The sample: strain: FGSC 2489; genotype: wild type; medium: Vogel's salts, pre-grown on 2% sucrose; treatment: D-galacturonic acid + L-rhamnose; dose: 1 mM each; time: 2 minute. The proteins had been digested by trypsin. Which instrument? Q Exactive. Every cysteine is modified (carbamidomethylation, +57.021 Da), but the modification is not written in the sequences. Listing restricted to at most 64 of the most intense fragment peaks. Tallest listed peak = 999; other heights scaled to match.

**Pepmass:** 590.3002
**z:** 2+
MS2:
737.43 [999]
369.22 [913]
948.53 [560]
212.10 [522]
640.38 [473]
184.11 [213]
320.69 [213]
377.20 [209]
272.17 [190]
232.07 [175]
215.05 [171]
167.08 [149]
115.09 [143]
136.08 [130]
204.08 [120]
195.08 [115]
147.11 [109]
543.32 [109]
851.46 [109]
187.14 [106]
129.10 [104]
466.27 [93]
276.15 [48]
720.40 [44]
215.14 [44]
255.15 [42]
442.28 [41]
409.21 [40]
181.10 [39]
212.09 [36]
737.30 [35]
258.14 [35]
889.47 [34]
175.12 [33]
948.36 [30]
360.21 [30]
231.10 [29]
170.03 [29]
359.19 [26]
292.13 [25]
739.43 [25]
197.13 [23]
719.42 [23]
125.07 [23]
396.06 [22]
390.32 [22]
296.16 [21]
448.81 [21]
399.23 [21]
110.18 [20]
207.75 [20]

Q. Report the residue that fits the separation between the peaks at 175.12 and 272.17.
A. The interval measures 97.05 and matches proline (P), residue mass 97.05.

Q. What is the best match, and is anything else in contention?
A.
1. ACPNPPTGIPR	secure, 99%

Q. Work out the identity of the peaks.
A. 175.12 is y1, 184.11 is internal PN-CO, 204.08 is a2, 212.10 is internal PN, 232.07 is b2, 255.15 is y2-NH3, 272.17 is y2, 296.16 is internal PPT, 320.69 is y6++, 360.21 is y7-H2O++, 369.22 is y7++, 442.28 is y4, 466.27 is internal PPTGI, 543.32 is y5, 640.38 is y6, 719.42 is y7-H2O, 720.40 is y7-NH3, 737.43 is y7, 948.53 is y9

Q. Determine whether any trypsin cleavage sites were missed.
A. No missed cleavages.

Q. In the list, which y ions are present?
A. y1, y2, y4, y5, y6, y7 and y9.

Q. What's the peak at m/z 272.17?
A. The ion y2 accounts for m/z 272.17: the last 2 residues (PR), charge 1+.

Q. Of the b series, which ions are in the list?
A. b2.